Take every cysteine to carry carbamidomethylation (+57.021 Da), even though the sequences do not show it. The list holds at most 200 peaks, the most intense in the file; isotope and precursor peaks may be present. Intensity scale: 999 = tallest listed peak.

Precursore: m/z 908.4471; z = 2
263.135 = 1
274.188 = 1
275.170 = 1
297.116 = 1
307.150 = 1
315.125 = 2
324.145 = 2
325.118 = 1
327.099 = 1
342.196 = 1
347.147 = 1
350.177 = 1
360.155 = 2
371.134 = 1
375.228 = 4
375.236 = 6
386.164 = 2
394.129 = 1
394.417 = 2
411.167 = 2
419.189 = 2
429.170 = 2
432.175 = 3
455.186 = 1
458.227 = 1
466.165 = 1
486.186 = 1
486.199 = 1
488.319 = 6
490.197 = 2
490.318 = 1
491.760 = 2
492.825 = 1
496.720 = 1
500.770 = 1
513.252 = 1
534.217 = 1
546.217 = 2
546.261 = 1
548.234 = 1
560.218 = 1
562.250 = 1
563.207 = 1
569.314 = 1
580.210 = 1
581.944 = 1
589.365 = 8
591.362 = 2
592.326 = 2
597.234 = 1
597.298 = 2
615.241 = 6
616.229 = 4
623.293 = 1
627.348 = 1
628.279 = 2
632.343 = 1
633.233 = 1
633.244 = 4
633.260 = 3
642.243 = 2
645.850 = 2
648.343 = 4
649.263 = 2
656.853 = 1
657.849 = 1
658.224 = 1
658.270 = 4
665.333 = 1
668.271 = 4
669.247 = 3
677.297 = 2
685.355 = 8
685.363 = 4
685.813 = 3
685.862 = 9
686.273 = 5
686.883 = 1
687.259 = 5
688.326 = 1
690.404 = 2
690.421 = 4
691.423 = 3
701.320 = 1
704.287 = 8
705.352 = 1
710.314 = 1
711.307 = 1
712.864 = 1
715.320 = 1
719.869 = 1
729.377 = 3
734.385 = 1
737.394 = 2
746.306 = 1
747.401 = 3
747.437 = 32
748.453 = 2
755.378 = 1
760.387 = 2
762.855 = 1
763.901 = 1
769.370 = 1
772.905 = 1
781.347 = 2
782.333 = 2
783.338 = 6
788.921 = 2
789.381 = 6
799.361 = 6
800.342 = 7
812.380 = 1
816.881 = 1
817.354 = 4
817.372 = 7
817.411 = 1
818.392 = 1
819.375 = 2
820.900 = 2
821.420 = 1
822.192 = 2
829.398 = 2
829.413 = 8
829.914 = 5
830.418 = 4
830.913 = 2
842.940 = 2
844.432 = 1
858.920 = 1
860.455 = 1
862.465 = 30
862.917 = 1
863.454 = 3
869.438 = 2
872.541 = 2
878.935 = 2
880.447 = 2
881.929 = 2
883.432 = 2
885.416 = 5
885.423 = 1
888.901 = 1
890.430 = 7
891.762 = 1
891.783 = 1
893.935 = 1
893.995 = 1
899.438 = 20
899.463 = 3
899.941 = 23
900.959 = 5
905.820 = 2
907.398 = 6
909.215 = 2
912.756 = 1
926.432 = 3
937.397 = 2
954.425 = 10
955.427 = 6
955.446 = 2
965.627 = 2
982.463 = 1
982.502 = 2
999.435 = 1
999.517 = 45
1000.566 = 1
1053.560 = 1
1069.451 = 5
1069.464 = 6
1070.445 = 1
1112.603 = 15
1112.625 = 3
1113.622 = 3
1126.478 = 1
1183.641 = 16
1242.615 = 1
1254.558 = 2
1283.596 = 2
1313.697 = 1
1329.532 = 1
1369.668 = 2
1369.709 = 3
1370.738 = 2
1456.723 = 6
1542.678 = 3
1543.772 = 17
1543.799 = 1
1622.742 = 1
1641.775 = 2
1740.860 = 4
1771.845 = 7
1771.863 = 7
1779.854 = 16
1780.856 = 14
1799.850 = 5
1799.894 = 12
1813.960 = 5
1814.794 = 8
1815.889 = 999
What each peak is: 274.188: y2 | 375.236: y3 | 488.319: y4 | 589.365: y5 | 690.421: y6 | 747.437: y7 | 862.465: y8 | 999.517: y9 | 1112.603: y10 | 1183.641: y11 | 592.326: y11^2 | 656.853: y12^2 | 1369.709: y13 | 685.355: y13^2 | 1456.723: y14 | 1543.772: y15 | 829.413: y16^2 | 360.155: b4 | 633.244: b7 | 704.287: b8 | 817.372: b9 | 954.425: b10 | 1069.451: b11 | 1126.478: b12 | 1641.775: b17 | 982.502: y9-NH3 | 719.869: y14-H2O^2 | 820.900: y16-NH3^2 | 1740.860: y17-H2O | 429.170: b5-H2O | 486.199: b6-H2O | 615.241: b7-H2O | 686.273: b8-H2O | 687.259: b8-NH3 | 799.361: b9-H2O | 800.342: b9-NH3 | 937.397: b10-NH3 | 762.855: b16-H2O^2 | 812.380: b17-H2O^2 | 926.432: a10 | 899.438: parent-H2O^2 | 1815.889: parent | 685.862: y13^2 M+1 | 691.423: y6 M+1 | 829.914: y16^2 M+1 | 830.418: y16^2 M+2 | 830.913: y16^2 M+3 | 899.941: parent-H2O^2 M+1 | 955.427: b10 M+1 | 1070.445: b11 M+1
Best candidate: GTNSSGEAIHDGTTITVR
Assignment confidence: 0.90
PTMs: none | Calculated mass: 1814.8759 Da | Bonds covered: 16 of 17 | Taxon: Chryseobacterium nematophagum | Observed mass: 1814.880 Da | Stretches of unproven order: G1-T2

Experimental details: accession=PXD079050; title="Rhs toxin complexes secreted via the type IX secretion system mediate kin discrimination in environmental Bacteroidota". The sample is from Chryseobacterium nematophagum. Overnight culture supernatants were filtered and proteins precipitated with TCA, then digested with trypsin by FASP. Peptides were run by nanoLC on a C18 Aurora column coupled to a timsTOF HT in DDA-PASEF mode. Experimental condition: material: culture supernatant (secreted proteins); genotype: wild type; time: overnight culture; extract: TCA precipitation. The protease here was trypsin. Mass spectrometer used: timsTOF HT.